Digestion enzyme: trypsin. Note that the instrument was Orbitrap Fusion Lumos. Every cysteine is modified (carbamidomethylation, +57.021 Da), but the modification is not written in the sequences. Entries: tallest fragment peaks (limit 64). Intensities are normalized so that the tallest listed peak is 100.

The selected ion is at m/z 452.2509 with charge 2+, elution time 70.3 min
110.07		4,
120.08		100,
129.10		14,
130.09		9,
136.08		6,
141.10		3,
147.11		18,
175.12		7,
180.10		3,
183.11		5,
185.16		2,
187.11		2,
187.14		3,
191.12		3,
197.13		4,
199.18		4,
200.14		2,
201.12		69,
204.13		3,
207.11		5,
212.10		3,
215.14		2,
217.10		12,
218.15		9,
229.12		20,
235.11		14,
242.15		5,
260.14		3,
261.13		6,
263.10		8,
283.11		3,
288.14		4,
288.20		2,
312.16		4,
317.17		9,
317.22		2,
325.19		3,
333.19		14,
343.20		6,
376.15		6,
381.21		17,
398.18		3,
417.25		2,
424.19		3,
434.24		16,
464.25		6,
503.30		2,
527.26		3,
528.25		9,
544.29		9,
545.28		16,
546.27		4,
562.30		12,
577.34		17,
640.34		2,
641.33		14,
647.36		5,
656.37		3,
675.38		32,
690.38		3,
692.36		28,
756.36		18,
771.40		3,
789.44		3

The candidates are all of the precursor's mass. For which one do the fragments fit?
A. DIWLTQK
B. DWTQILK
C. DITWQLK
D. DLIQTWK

Candidate D. In terms of matched b and y ions, the counts are 3 for A, 1 for B, 3 for C and 6 for D.

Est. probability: 0.98
Peak labels: y(1)-H2O (129.10); y(1)-NH3 (130.09); y(1) (147.11); a(2) (201.12); b(2) (229.12); internal IQT-H2O (325.19); y(2) (333.19); internal IQT (343.20); y(3) (434.24); y(4)-H2O (544.29); y(4)-NH3 (545.28); y(4) (562.30); y(5) (675.38)